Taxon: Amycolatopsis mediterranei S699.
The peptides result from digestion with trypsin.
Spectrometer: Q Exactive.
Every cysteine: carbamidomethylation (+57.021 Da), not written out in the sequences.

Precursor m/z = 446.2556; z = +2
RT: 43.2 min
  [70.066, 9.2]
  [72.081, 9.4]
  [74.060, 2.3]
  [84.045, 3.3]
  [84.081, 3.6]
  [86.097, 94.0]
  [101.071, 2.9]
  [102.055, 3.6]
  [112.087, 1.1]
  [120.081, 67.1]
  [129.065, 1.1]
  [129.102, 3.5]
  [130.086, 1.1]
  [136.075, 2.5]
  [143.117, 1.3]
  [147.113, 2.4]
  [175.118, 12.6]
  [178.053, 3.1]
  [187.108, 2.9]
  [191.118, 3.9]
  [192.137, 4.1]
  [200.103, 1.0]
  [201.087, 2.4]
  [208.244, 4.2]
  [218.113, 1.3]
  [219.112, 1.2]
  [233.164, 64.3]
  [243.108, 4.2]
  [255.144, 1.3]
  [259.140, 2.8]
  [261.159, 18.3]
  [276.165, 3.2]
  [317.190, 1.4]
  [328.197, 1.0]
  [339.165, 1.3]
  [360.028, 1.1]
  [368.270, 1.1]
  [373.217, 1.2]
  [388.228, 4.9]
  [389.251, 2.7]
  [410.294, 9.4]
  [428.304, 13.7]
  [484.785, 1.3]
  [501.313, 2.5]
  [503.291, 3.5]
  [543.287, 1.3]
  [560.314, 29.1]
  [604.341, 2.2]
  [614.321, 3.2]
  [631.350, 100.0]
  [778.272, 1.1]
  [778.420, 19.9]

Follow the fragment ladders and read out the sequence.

Neutral mass 890.497 Da (precursor m/z 446.2556, 2+).

y ladder, starting at 19.018 for water plus a proton, read from the C-terminus:
y1 175.118: +156.100 = R
y2 276.165: +101.047 = T
y3 389.251: +113.086 = L/I
y4 503.291: +114.040 = N
y5 560.314: +57.023 = G
y6 631.350: +71.036 = A
y7 778.420: +147.070 = F
Gap between the last y ion and the whole peptide (MH+): 113.08 = L/I

The matched peptide is LFAGNLTR, calculated mass 890.497 Da. These steps cannot tell L from I.

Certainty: 99%
Peak labels:
ion	m/z
T immonium	74.060
L/I immonium	86.097
AG-CO internal	101.071
R-NH3 immonium	112.087
F immonium	120.081
AG internal	129.065
y1	175.118
FA-CO internal	191.118
FA internal	219.112
a2	233.164
AGN internal	243.108
y2-NH3	259.140
b2	261.159
y2	276.165
y3	389.251
y4	503.291
y5-NH3	543.287
y5	560.314
y6-NH3	614.321
y6	631.350
y7	778.420